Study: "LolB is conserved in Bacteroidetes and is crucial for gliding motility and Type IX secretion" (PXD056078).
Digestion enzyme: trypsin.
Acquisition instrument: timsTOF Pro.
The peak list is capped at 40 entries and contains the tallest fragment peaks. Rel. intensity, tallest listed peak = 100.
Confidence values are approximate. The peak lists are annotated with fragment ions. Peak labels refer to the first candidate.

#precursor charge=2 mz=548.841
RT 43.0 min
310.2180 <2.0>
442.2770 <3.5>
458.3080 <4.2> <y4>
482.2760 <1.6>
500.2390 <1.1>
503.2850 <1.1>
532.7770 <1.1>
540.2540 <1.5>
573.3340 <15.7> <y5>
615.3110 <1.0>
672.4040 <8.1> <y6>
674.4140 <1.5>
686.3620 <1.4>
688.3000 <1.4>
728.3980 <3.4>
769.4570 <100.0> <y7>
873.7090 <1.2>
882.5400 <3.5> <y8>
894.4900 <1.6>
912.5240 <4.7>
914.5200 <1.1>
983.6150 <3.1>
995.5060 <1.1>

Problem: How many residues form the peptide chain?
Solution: Its length is 10 residues.

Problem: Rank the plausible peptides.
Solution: LTIPVDAVIR - 0.99